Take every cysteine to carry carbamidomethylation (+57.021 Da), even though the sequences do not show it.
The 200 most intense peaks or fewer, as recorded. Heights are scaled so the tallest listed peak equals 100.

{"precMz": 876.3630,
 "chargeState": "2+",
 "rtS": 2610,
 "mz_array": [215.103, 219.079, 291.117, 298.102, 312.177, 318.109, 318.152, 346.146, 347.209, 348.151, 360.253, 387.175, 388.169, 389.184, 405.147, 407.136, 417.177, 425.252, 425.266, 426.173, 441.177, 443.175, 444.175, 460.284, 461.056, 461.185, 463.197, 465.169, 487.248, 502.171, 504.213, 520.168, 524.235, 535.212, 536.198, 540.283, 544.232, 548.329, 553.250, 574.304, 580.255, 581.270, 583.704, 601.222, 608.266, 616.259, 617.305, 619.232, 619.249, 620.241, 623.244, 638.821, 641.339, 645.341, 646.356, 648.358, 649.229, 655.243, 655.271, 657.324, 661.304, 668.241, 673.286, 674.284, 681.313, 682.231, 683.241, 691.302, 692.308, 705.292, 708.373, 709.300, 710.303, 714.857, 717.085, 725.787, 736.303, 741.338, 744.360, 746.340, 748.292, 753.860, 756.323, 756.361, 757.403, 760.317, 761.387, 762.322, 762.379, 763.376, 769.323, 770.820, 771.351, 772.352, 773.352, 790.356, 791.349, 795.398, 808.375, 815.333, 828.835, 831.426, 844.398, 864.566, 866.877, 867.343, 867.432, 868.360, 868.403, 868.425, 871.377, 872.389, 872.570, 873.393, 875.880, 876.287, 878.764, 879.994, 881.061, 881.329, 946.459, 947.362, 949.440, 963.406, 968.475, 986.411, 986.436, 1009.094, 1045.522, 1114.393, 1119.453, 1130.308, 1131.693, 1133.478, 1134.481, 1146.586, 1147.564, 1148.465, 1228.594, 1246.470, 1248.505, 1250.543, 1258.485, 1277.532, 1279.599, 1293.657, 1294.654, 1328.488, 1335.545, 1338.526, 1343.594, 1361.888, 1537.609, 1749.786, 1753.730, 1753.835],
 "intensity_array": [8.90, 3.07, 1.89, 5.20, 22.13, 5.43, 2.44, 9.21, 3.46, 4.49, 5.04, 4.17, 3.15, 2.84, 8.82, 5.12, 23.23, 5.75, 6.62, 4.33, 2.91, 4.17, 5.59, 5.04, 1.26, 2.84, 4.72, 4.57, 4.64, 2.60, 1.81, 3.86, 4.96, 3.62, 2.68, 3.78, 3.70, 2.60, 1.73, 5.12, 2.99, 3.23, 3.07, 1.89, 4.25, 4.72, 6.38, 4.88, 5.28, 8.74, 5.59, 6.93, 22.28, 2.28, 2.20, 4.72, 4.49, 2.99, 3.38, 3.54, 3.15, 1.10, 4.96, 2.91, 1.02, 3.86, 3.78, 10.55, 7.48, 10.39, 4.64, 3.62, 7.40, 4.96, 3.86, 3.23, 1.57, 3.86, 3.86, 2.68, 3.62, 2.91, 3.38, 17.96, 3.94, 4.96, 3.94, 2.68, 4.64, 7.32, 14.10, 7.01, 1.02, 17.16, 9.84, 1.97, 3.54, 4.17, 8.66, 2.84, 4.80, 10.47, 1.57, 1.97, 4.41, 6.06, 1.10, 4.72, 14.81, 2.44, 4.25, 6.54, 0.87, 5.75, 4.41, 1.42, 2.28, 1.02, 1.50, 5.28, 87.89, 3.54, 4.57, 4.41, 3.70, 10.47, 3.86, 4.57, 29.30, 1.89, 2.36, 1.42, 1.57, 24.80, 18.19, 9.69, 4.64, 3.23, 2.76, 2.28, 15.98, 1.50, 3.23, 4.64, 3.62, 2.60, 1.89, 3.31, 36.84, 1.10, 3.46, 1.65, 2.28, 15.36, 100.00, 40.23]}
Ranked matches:
1) VDMASDFDDDTDIHR [99%]
Calculated monoisotopic mass: 1750.7104 Da | Precursor mass error: +0.6 ppm | Intensity explained: 27% | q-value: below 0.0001
Peaks accounted for:
312.177,y(2)
425.266,y(3)
540.283,y(4)
641.339,y(5)
756.361,y(6)
871.377,y(7)
986.411,y(8)
1133.478,y(9)
1248.505,y(10)
1335.545,y(11)
1537.609,y(13)
769.323,y(13)^2
215.103,b(2)
346.146,b(3)
417.177,b(4)
504.213,b(5)
619.232,b(6)
881.329,b(8)
616.259,y(10)-NH3^2
760.317,y(13)-H2O^2
601.222,b(6)-H2O
748.292,b(7)-H2O
318.152,a(3)
389.184,a(4)
867.343,p-H2O^2
318.109,internal DMA
1134.481,y(9) 13C
Likely interfering peptide: ETTEFTVNGQDALATR, charge 2, m/z 876.93; its peaks: y(4) 460.284, b(4) 461.185, b(6) 709.300, y(8) 831.426

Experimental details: Species: Flavobacterium johnsoniae. Sample details: medium: CYE medium. The proteins underwent trypsin digestion. Instrument: timsTOF Pro.